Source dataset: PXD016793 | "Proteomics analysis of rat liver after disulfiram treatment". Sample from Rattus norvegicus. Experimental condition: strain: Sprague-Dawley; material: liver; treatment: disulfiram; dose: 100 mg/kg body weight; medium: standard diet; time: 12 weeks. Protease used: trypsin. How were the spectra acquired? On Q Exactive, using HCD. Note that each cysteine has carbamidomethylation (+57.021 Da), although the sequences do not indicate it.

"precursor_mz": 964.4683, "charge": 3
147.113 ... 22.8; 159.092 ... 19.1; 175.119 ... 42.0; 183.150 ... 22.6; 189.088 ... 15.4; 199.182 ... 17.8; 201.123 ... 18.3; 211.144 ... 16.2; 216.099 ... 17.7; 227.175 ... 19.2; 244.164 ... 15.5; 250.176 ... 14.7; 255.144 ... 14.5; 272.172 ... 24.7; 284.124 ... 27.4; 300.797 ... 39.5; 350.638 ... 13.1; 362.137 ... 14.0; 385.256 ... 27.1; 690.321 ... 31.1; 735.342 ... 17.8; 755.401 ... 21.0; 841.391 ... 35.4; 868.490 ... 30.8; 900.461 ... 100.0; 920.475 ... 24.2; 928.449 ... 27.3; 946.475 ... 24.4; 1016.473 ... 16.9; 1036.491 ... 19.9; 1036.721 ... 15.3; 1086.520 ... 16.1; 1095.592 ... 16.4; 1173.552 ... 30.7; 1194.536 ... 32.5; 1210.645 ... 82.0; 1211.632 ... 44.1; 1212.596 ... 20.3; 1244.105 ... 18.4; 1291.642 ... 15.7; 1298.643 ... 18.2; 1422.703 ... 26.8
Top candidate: REIENLILNDPDFQHEDYNFLTR
ID confidence: 90%
Close rivals: -
Mods: none | Formula: C128H191N35O42 | Cleavages seen: 7 of 22 | Protein: Peroxisomal acyl-coenzyme A oxidase 1 (Acox1, P07872) | Protein positions: 34-56 | Species: Rattus norvegicus | Measured neutral mass: 2890.383 Da | Order taken from the database: R1-L6, L8-D10, P11-D12, F13-Q14, H15-E16, D17-T22
Marked peaks:
- y1, 175.119
- y11 2+, 735.342
- b6, 755.401
- y13 2+, 841.391
- b7, 868.490
- y7, 928.449
- y19-H2O 2+, 1173.552
- y9, 1194.536
- b10, 1210.645
- b12, 1422.703